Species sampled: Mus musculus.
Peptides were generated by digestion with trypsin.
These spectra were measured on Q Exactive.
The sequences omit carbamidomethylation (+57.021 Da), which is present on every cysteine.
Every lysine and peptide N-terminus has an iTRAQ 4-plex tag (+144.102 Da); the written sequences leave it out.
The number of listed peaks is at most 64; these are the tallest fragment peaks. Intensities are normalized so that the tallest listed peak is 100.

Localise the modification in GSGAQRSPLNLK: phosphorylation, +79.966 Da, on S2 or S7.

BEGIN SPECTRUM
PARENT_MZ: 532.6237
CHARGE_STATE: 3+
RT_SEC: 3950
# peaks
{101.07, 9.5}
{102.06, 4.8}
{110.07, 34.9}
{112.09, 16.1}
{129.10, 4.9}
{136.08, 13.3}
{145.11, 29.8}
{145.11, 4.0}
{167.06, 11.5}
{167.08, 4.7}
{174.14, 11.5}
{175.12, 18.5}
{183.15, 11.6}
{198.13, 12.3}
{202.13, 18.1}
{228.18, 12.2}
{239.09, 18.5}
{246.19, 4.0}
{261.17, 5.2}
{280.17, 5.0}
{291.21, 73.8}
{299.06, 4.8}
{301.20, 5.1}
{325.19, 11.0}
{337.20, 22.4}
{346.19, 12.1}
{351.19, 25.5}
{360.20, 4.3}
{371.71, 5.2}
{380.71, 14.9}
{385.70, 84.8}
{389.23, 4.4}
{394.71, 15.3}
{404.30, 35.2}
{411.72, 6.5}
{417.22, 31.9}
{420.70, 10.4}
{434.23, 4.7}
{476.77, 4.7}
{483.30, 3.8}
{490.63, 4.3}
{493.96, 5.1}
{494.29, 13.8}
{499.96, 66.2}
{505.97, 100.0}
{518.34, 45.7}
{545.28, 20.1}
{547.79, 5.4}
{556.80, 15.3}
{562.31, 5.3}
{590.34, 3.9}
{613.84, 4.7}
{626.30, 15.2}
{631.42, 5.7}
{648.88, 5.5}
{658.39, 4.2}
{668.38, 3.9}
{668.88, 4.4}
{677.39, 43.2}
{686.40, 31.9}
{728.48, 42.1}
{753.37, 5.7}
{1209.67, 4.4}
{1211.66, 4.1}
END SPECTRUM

Looking at b(6)^2 at 351.19, b(4) at 417.22 and b(5) at 545.28, the match is with S7, not with S2. Result: site S7, GSGAQRS(+79.97)PLNLK.

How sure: 99%
What each peak is: 101.07 = immonium Q | 112.09 = immonium R-17 | 145.11 = cleaved tag | 174.14 = a(1) | 202.13 = b(1) | 261.17 = a(2) | 291.21 = y(1) | 325.19 = internal PLN | 346.19 = b(3) | 351.19 = b(6)^2 | 385.70 = b(7)-98^2 | 389.23 = a(4) | 404.30 = y(2) | 417.22 = b(4) | 434.23 = b(8)-98^2 | 499.96 = precursor-98^3 | 518.34 = y(3) | 545.28 = b(5) | 547.79 = b(10)-98^2 | 631.42 = y(4) | 648.88 = y(11)-98^2 | 728.48 = y(5)